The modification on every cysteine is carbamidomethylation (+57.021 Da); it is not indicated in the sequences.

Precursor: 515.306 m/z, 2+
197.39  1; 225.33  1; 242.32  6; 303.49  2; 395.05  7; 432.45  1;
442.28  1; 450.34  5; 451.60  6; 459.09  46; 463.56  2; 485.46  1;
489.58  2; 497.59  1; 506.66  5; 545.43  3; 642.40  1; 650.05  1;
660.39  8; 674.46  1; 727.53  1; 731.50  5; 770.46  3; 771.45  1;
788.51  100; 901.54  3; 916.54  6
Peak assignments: 303.49: y2, 545.43: y4, 731.50: y6, 788.51: y7, 395.05: y7(2+), 916.54: y8, 459.09: y8(2+), 242.32: b2, 727.53: b7, 770.46: y7-H2O
Best candidate: IKGGEIERK [99%]
Elemental formula: C44H80N14O14
Calculated mass: 1028.5978 Da
Intensity explained: 80%
Bond coverage: 5 of 8
Protein match: Neurogranin (NRGN, A0A6J0V4Q9)
Location: 46-54

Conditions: Organism: Pogona vitticeps. Proteins were cut into peptides with trypsin. Source instrument: Orbitrap Fusion Lumos. Low-resolution MS/MS; allow 0.5 m/z on fragment masses.